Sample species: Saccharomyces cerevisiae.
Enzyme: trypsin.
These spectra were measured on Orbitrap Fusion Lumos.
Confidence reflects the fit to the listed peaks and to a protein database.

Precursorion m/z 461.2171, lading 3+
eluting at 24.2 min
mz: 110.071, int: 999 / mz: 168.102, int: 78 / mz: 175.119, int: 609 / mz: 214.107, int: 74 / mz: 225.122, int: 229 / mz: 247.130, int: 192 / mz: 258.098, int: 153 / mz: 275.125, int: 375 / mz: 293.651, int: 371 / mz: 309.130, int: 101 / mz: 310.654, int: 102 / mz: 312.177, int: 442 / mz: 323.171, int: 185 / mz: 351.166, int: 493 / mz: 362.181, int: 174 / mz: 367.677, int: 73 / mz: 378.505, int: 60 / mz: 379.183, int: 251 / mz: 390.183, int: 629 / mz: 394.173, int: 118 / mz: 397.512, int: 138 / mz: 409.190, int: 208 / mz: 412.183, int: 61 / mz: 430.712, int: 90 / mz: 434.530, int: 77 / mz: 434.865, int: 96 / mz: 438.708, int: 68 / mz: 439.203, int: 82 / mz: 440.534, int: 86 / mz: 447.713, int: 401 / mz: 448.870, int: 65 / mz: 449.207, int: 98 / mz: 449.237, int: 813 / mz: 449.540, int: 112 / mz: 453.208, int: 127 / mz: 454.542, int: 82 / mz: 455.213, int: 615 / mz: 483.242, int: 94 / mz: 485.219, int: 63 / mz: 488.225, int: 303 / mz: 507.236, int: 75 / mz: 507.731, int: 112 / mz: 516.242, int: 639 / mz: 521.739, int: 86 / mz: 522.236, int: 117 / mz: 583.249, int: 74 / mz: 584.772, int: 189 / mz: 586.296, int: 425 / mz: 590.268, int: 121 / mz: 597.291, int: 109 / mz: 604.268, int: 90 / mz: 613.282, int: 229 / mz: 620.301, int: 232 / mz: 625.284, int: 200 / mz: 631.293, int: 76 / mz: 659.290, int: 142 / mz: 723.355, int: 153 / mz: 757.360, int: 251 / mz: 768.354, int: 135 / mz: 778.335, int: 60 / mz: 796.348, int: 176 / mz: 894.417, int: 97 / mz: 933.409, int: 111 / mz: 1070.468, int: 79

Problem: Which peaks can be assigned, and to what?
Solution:
y1	175.12
y2	312.18
y3	449.24
y3^2+	225.12
y4	586.30
y4^2+	293.65
y5	723.36
y5^2+	362.18
y6^2+	430.71
b4	522.24
b6	796.35
b7	933.41
b8	1070.47
b9^2+	604.27
parent-H2O^3+	455.21
int HH-CO	247.13
int HH	275.13
int HHH	412.18
Imm-H	110.07

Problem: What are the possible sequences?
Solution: {"QQQHHHHHHR": 0.90}

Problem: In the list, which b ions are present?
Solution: b4, b6, b7, b8 and b9.

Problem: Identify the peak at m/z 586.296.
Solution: m/z 586.296, ion y4, the last 4 residues (HHHR), charge 1+.

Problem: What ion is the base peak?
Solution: Peak at m/z 110.071, assigned Imm-H: the immonium ion of histidine.

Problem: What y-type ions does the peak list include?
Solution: y1, y2, y3, y4, y5 and y6.